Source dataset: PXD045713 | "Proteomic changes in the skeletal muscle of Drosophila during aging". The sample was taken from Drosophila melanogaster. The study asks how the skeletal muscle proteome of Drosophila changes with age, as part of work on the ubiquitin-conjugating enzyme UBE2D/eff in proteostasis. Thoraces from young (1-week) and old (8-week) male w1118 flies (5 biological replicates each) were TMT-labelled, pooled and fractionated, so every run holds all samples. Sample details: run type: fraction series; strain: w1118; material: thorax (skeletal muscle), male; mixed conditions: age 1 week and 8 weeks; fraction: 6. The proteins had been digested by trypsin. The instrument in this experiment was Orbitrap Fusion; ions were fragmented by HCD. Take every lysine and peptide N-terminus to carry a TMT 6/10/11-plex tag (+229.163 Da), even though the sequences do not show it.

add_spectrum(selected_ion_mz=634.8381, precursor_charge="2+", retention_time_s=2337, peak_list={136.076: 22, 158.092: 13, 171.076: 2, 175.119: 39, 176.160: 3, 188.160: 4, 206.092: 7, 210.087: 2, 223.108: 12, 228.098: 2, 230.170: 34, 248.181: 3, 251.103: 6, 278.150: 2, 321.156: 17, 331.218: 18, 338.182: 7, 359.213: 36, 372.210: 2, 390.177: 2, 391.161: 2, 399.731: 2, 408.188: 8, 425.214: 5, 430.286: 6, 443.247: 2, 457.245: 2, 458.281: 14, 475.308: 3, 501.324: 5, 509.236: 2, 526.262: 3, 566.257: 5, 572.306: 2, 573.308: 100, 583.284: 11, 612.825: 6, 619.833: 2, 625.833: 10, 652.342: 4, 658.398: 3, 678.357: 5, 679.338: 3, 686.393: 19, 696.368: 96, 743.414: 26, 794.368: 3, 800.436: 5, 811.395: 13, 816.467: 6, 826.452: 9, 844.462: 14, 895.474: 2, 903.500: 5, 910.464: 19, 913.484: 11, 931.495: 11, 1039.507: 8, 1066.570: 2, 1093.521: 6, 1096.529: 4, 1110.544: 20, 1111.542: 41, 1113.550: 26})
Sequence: EVDIGTSYR, 99%
Calculated mass: 1267.6611 Da; Intensity explained: 78%; Bond coverage: 8 of 8; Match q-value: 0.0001; Protein's organism: Drosophila melanogaster; Measured neutral mass: 1267.662 Da; Order taken from the database: none
Matched peaks:
- 175.12: y1
- 338.18: y2
- 425.21: y3
- 526.26: y4
- 583.28: y5
- 696.37: y6
- 811.40: y7
- 910.46: y8
- 359.21: b1
- 458.28: b2
- 573.31: b3
- 686.39: b4
- 743.41: b5
- 844.46: b6
- 931.50: b7
- 158.09: y1-NH3
- 321.16: y2-NH3
- 408.19: y3-NH3
- 509.24: y4-NH3
- 566.26: y5-NH3
- 678.36: y6-H2O
- 679.34: y6-NH3
- 794.37: y7-NH3
- 826.45: b6-H2O
- 913.48: b7-H2O
- 331.22: a1
- 430.29: a2
- 658.40: a4
- 816.47: a6
- 903.50: a7
- 625.83: parent-H2O^2+
- 223.11: internal SY-CO
- 251.10: internal SY
- 136.08: immonium Y
- 230.17: whole tag